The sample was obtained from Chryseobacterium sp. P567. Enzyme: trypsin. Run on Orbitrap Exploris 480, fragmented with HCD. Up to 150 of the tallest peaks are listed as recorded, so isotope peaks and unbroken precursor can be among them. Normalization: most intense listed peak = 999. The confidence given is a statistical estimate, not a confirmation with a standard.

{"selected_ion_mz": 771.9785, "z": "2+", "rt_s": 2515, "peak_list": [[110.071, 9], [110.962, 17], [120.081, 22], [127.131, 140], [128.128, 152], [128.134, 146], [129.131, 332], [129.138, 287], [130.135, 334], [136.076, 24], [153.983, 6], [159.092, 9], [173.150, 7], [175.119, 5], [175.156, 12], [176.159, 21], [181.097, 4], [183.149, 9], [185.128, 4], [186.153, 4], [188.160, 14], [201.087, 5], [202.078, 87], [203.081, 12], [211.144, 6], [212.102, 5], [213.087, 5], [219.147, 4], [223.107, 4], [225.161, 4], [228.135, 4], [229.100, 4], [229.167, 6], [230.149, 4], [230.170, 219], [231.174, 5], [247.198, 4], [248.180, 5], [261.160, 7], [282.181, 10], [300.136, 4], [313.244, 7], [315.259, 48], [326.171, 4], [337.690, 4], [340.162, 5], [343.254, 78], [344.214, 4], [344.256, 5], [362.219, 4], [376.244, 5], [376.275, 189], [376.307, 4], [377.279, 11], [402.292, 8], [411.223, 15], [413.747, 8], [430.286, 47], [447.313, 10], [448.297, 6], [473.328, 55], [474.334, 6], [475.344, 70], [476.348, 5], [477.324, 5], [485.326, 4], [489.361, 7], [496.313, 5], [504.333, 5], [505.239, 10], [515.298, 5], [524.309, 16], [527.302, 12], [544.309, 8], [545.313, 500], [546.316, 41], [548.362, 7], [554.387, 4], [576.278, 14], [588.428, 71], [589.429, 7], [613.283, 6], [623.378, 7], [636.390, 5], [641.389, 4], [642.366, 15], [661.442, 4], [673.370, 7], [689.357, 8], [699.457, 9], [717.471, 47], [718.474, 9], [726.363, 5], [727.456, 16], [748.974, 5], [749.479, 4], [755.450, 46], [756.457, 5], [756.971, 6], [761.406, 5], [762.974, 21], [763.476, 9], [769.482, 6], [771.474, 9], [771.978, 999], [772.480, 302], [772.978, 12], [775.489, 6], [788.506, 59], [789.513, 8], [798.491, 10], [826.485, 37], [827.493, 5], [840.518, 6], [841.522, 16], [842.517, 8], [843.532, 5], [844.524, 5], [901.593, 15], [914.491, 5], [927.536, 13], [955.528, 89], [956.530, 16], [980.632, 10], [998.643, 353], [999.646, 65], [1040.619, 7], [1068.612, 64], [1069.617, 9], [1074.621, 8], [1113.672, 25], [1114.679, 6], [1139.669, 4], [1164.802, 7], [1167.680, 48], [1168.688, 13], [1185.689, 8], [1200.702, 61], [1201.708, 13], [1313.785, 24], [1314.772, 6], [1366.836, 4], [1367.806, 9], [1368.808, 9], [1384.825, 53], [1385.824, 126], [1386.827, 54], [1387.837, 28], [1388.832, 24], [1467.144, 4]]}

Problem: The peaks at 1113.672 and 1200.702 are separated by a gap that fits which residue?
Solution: The spacing comes out at 87.030. That corresponds to serine (S), residue mass 87.032.

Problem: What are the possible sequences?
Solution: [+229.1629]-LSDPLAELVK[+229.1629], probability 99%

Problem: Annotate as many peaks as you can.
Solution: 127.13 = reporter ion; 128.13 = reporter ion; 128.13 = reporter ion; 129.13 = reporter ion; 129.14 = reporter ion; 130.14 = reporter ion; 183.15 = PL-CO internal; 185.13 = LA internal; 201.09 = AE internal; 211.14 = PL internal; 213.09 = DP internal; 230.17 = whole tag; 231.17 = whole tag M+1; 282.18 = PLA internal; 315.26 = a1; 326.17 = DPL internal; 343.25 = b1; 344.26 = b1 M+1; 376.28 = y1; 377.28 = y1 M+1; 402.29 = a2; 411.22 = PLAE internal; 430.29 = b2; 475.34 = y2; 476.35 = y2 M+1; 524.31 = PLAEL internal; 527.30 = b3-H2O; 545.31 = b3; 546.32 = b3 M+1; 588.43 = y3; 589.43 = y3 M+1; 623.38 = PLAELV internal; 642.37 = b4; 699.46 = y4-H2O; 717.47 = y4; 718.47 = y4 M+1; 727.46 = a5; 755.45 = b5; 756.46 = b5 M+1; 762.97 = precursor-H2O++; 763.48 = precursor-H2O++ M+1; 771.98 = precursor++; 772.48 = precursor++ M+1; 772.98 = precursor++ M+2; 788.51 = y5; 789.51 = y5 M+1; 798.49 = a6; 826.49 = b6; 827.49 = b6 M+1; 901.59 = y6; 927.54 = a7; 955.53 = b7; 956.53 = b7 M+1; 980.63 = y7-H2O; 998.64 = y7; 999.65 = y7 M+1; 1040.62 = a8; 1068.61 = b8; 1069.62 = b8 M+1; 1113.67 = y8; 1114.68 = y8 M+1; 1167.68 = b9; 1168.69 = b9 M+1; 1200.70 = y9; 1201.71 = y9 M+1

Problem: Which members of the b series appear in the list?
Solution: b1, b2, b3, b4, b5, b6, b7, b8 and b9.

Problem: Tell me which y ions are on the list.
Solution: y1, y2, y3, y4, y5, y6, y7, y8 and y9.

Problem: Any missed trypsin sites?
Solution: There are none.